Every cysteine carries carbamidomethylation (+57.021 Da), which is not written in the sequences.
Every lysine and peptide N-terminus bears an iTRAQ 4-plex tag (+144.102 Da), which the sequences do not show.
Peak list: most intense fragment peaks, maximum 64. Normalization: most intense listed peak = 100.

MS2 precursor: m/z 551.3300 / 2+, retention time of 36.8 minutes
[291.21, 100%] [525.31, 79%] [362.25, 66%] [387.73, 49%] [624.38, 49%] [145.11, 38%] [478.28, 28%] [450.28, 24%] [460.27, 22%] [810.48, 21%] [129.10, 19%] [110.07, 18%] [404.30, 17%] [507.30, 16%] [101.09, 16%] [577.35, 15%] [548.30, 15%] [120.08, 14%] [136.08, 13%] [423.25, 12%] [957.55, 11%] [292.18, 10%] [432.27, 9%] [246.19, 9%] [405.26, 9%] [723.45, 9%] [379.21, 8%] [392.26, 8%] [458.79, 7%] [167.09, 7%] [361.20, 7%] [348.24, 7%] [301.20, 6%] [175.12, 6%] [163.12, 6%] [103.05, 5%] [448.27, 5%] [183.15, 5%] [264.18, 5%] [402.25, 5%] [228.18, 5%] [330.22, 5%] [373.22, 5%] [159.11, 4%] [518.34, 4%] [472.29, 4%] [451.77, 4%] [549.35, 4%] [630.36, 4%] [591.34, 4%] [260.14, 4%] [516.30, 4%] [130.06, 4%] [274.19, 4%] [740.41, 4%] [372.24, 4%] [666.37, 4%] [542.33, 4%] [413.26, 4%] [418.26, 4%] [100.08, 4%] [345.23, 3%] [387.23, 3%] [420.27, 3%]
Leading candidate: FSVVYAK (0.99)
Modified residues: only the fixed ones | Precursor error: -1.7 ppm | Bonds covered: 6 of 6 | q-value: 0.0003 | Protein: Alpha-2-HS-glycoprotein (AHSG, P02765) | Protein positions: 125-131 | Protein's organism: Homo sapiens
Peak labels: {"y1": 291.21, "y2": 362.25, "y3": 525.31, "y4": 624.38, "y5": 723.45, "y6": 810.48, "b1": 292.18, "b2": 379.21, "b3": 478.28, "b4": 577.35, "b5": 740.41, "y1-NH3": 274.19, "y2-NH3": 345.23, "b2-H2O": 361.20, "b3-H2O": 460.27, "a1": 264.18, "a3": 450.28, "a4": 549.35, "precursor-H2O++": 542.33, "imm. F": 120.08, "imm. Y": 136.08, "cleaved tag": 145.11}

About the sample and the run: The material is from Homo sapiens. Enzymatic digestion was performed using trypsin. The peptide ions were fragmented by HCD; the mass spectrometer was LTQ Orbitrap.